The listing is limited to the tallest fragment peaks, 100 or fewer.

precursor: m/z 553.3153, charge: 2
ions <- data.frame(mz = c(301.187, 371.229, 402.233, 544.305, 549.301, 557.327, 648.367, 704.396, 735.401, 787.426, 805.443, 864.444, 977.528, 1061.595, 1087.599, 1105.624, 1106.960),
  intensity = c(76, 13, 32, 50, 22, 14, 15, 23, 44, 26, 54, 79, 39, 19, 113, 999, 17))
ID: KLESVFTPGK
Certainty: firm, 99%
PTMs: none
Calculated monoisotopic mass: 1104.6179 Da
Error: -1.7 ppm
Matched intensity: 91%
Backbone bonds with an ion: 7 of 9
Protein: Phosphoribosylformylglycinamidine synthase subunit PurL (purL, B2UP02)
Residues: 425-434
Measured neutral mass: 1104.616 Da
Order not shown by the fragments: P8-K10
Fragment matches:
  301.187 y(3)
  371.229 b(3)
  402.233 y(4)
  544.305 parent-18^2
  549.301 y(5)
  557.327 b(5)
  648.367 y(6)
  704.396 b(6)
  735.401 y(7)
  787.426 b(7)-18
  805.443 b(7)
  864.444 y(8)
  977.528 y(9)
  1105.624 parent

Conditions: The material is from Akkermansia muciniphila ATCC BAA-835. Recorded for this sample: strain: ATCC BAA-835; treatment: monoculture; medium: BHI base medium; material: cell pellet; time: 24 h. The protease here was trypsin. Measured on timsTOF Pro.